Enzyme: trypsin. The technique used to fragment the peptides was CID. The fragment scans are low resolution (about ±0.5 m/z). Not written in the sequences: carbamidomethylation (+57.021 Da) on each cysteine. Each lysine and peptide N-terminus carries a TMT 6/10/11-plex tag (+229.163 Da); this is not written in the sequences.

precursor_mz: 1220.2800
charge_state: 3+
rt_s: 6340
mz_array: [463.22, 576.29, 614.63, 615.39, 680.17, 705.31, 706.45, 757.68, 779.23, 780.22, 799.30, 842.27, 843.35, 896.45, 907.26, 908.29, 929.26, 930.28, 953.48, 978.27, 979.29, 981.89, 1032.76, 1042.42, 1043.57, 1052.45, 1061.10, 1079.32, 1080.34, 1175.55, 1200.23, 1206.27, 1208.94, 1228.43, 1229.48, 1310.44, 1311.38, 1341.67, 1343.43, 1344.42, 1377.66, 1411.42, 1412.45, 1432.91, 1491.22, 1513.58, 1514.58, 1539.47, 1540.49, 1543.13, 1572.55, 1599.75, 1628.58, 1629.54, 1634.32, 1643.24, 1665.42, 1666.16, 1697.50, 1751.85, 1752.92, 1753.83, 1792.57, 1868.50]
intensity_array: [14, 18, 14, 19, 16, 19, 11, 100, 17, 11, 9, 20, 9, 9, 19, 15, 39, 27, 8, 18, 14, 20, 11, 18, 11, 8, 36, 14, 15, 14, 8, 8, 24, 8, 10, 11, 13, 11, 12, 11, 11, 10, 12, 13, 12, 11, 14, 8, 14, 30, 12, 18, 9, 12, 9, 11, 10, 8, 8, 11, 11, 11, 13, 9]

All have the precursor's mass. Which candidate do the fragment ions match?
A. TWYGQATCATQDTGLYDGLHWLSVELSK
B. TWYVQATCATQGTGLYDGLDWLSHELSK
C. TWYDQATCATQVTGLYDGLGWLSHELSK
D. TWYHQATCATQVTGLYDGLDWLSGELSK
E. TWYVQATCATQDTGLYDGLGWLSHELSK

The answer is B, TWYVQATCATQGTGLYDGLDWLSHELSK.

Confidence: confident
Matched peaks:
| m/z | ion |
|---|---|
| 463.22 | y2 |
| 576.29 | y3 |
| 705.31 | y4 |
| 842.27 | y5 |
| 929.26 | y6 |
| 1042.42 | y7 |
| 1228.43 | y8 |
| 614.63 | y8++ |
| 1343.43 | y9 |
| 1513.58 | y11 |
| 757.68 | y11++ |
| 1628.58 | y12 |
| 896.45 | y13++ |
| 953.48 | y14++ |
| 981.89 | y15++ |
| 1175.55 | y19++ |
| 680.17 | b3 |
| 779.23 | b4 |
| 907.26 | b5 |
| 978.27 | b6 |
| 1079.32 | b7 |
| 1310.44 | b9 |
| 1411.42 | b10 |
| 1539.47 | b11 |
| 1697.50 | b13 |
| 706.45 | y4 iso1 |
| 780.22 | b4 iso1 |
| 843.35 | y5 iso1 |
| 930.28 | y6 iso1 |
| 979.29 | b6 iso1 |
| 1043.57 | y7 iso1 |
| 1344.42 | y9 iso1 |